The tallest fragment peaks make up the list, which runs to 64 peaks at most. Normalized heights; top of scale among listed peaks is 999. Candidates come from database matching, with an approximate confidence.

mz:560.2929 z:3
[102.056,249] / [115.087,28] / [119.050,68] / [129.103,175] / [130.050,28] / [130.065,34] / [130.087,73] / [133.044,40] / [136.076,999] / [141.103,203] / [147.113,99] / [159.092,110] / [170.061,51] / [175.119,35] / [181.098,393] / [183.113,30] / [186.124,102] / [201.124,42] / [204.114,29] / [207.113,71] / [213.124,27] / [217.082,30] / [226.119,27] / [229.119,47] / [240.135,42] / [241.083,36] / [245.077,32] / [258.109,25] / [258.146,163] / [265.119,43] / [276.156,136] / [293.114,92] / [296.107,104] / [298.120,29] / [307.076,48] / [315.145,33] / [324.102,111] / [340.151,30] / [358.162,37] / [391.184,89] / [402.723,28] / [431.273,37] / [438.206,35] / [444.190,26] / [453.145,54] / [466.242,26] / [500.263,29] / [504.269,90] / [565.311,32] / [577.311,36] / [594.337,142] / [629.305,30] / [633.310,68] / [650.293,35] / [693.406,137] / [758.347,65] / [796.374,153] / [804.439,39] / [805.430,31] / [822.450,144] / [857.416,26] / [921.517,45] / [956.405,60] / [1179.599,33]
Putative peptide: [+57.0215]-KWQEEVEVYRQK [85%] / something else [15%]
Modifications: carbamidomethylation on the N-terminus
Molecular formula: C75H115N21O23
Monoisotopic mass: 1677.8475 Da
Precursor error: +5.6 ppm
Matched intensity: 55%
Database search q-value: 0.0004
From protein: Apolipoprotein A-I (APOA1, A0A9L0RR06)
Species: Equus caballus
Measured neutral mass: 1677.857 Da
Residues whose order the peaks leave open: W2-Q3, R10-Q11
Explained peaks:
[102.056,249] (E immonium) / [115.087,28] (none) / [119.050,68] (none) / [129.103,175] (y1-18) / [130.050,28] (none) / [130.065,34] (none) / [130.087,73] (y1-17) / [133.044,40] (none) / [136.076,999] (Y immonium) / [141.103,203] (none) / [147.113,99] (y1) / [159.092,110] (W immonium) / [170.061,51] (none) / [175.119,35] (none) / [181.098,393] (none) / [183.113,30] (none) / [186.124,102] (b1) / [201.124,42] (int. EV-28) / [204.114,29] (none) / [207.113,71] (none) / [213.124,27] (none) / [217.082,30] (none) / [226.119,27] (none) / [229.119,47] (int. EV) / [240.135,42] (none) / [241.083,36] (none) / [245.077,32] (none) / [258.109,25] (int. QE) / [258.146,163] (y2-17) / [265.119,43] (none) / [276.156,136] (none) / [293.114,92] (none) / [296.107,104] (none) / [298.120,29] (none) / [307.076,48] (none) / [315.145,33] (int. WQ) / [324.102,111] (none) / [340.151,30] (int. EEV-18) / [358.162,37] (int. EEV) / [391.184,89] (none) / [402.723,28] (y6-18^2+) / [431.273,37] (y3) / [438.206,35] (none) / [444.190,26] (int. WQE) / [453.145,54] (none) / [466.242,26] (none) / [500.263,29] (b3) / [504.269,90] (none) / [565.311,32] (none) / [577.311,36] (y4-17) / [594.337,142] (y4) / [629.305,30] (b4) / [633.310,68] (none) / [650.293,35] (none) / [693.406,137] (y5) / [758.347,65] (b5) / [796.374,153] (none) / [804.439,39] (y6-18) / [805.430,31] (none) / [822.450,144] (y6) / [857.416,26] (b6) / [921.517,45] (y7) / [956.405,60] (none) / [1179.599,33] (y9)

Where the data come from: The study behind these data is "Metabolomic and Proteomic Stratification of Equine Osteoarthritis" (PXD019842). Species of origin: Equus caballus. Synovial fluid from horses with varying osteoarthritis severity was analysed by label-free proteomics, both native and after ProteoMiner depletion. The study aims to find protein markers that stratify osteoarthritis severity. Proteins were proteolysed with trypsin. Instrument: Q Exactive.